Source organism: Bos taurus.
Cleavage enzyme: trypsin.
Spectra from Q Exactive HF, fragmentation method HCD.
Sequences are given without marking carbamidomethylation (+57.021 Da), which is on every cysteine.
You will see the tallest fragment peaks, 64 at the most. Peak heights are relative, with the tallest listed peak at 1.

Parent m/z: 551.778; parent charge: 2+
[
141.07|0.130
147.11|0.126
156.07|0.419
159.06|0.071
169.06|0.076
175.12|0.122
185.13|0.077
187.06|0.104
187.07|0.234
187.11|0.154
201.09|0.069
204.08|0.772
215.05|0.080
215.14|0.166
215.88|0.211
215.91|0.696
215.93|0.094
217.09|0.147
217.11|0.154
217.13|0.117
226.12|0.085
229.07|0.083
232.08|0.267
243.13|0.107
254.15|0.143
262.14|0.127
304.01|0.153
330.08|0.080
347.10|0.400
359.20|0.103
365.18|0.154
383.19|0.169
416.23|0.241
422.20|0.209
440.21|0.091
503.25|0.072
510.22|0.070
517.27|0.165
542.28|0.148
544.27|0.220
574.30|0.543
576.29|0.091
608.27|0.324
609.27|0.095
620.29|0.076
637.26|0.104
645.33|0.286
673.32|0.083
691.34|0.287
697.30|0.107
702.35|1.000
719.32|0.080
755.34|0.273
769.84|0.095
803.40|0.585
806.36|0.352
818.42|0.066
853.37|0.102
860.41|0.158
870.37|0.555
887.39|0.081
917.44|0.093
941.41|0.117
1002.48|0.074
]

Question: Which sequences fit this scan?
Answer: EGLTGAGTGPSR
Probability: 99%

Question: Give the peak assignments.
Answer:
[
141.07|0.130 ?
147.11|0.126 ?
156.07|0.419 ?
159.06|0.071 ?
169.06|0.076 b2-H2O
175.12|0.122 y1
185.13|0.077 ?
187.06|0.104 ?
187.07|0.234 b2
187.11|0.154 ?
201.09|0.069 ?
204.08|0.772 ?
215.05|0.080 ?
215.14|0.166 ?
215.88|0.211 ?
215.91|0.696 ?
215.93|0.094 ?
217.09|0.147 ?
217.11|0.154 ?
217.13|0.117 ?
226.12|0.085 ?
229.07|0.083 ?
232.08|0.267 ?
243.13|0.107 ?
254.15|0.143 ?
262.14|0.127 ?
304.01|0.153 ?
330.08|0.080 ?
347.10|0.400 ?
359.20|0.103 y3
365.18|0.154 ?
383.19|0.169 b4-H2O
416.23|0.241 y4
422.20|0.209 ?
440.21|0.091 b5-H2O
503.25|0.072 ?
510.22|0.070 ?
517.27|0.165 y5
542.28|0.148 ?
544.27|0.220 ?
574.30|0.543 y6
576.29|0.091 ?
608.27|0.324 ?
609.27|0.095 ?
620.29|0.076 ?
637.26|0.104 ?
645.33|0.286 y7
673.32|0.083 ?
691.34|0.287 ?
697.30|0.107 ?
702.35|1.000 y8
719.32|0.080 ?
755.34|0.273 ?
769.84|0.095 ?
803.40|0.585 y9
806.36|0.352 ?
818.42|0.066 ?
853.37|0.102 ?
860.41|0.158 ?
870.37|0.555 ?
887.39|0.081 ?
917.44|0.093 ?
941.41|0.117 ?
1002.48|0.074 ?
]
Further peaks fit a co-eluting peptide: CADFGM[Oxidation]AADK (2+), giving y1 147.11, b2 232.08, y2 262.14, b3 347.10, y6 608.27, y7 755.34, y8 870.37